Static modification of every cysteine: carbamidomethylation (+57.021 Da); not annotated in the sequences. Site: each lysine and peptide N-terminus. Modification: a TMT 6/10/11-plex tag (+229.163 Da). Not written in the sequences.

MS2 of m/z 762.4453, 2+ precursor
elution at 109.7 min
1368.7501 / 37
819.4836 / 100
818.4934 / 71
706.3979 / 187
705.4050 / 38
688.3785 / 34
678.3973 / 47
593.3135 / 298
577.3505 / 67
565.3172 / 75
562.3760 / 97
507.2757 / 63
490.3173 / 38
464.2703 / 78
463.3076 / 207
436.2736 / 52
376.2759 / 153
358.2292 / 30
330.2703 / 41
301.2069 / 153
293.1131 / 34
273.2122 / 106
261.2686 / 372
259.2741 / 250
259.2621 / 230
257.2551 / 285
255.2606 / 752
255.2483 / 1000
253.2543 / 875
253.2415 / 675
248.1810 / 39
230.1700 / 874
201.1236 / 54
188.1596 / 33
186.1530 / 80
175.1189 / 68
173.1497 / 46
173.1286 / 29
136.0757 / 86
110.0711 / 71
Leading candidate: AYELLQSNK
Conf.: 0.99
Modified residues: only the fixed ones; Elemental formula: C63[13C]8H116N14[15N]2O20; Monoisotopic mass: 1522.8761 Da; Mass error: -0.0 ppm; Matched intensity: 31%; Cleavages seen: 8 of 8; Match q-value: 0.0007; Protein: Regulator of microtubule dynamics protein (MGAL_10B092231B, A0A8B6FYY5); Organism: Mytilus galloprovincialis; Observed mass: 1522.876 Da
Assignments:
1368.7501 / 37 unassigned
819.4836 / 100 b(5)
818.4934 / 71 y(5)
706.3979 / 187 b(4)
705.4050 / 38 y(4)
688.3785 / 34 unassigned
678.3973 / 47 a(4)
593.3135 / 298 b(3)
577.3505 / 67 y(3)
565.3172 / 75 a(3)
562.3760 / 97 unassigned
507.2757 / 63 unassigned
490.3173 / 38 y(2)
464.2703 / 78 b(2)
463.3076 / 207 unassigned
436.2736 / 52 a(2)
376.2759 / 153 y(1)
358.2292 / 30 unassigned
330.2703 / 41 unassigned
301.2069 / 153 b(1)
293.1131 / 34 unassigned
273.2122 / 106 a(1)
261.2686 / 372 unassigned
259.2741 / 250 unassigned
259.2621 / 230 unassigned
257.2551 / 285 unassigned
255.2606 / 752 unassigned
255.2483 / 1000 unassigned
253.2543 / 875 unassigned
253.2415 / 675 unassigned
248.1810 / 39 unassigned
230.1700 / 874 tag ion
201.1236 / 54 unassigned
188.1596 / 33 unassigned
186.1530 / 80 unassigned
175.1189 / 68 unassigned
173.1497 / 46 unassigned
173.1286 / 29 unassigned
136.0757 / 86 imm. Y
110.0711 / 71 unassigned

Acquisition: Sampled organism(s): Mytilus galloprovincialis. Sample details: material: oocytes; multiplexed conditions: seawater control, DMSO 1.5 M, ethylene glycol 1.5 M, each cryoprotectant with flash freezing or monitored slow freezing; fraction: 5. Digestion was done with trypsin. The spectra were recorded on LTQ Orbitrap Elite.